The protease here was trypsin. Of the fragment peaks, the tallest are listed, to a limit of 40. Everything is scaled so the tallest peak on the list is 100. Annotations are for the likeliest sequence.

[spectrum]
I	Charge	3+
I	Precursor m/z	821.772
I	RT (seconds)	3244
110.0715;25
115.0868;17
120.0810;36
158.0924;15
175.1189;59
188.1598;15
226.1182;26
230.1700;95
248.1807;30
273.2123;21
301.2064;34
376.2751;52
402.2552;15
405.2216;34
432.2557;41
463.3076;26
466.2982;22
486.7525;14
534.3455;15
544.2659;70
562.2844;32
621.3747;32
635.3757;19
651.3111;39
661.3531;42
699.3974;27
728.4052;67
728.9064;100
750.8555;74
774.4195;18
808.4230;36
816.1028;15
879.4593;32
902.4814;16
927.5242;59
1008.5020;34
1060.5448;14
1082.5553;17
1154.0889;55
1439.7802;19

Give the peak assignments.
y1 +R = 175.1189, y4 +SVA = 432.2557, y9 = 927.5242, y13(2+) = 728.4052, b1 +[+229.1629]-A = 301.2064, b2 +T = 402.2552, b3 +C[+57.0215] = 562.2844, b4 +V = 661.3531, b5 +F = 808.4230, b6 +A = 879.4593, b7 +E = 1008.5020, b14(2+) = 902.4814, y1-17 = 158.0924, a1 = 273.2123, precursor-17(3+) = 816.1028, int(PQ) = 226.1182, immonium F = 120.0810, whole tag = 230.1700, y13(2+)+i = 728.9064

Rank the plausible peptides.
[+229.1629]-ATC[+57.0215]VFAEPQFRPAVVESVAR, 99%

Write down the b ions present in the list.
b1, b2, b3, b4, b5, b6, b7 and b14.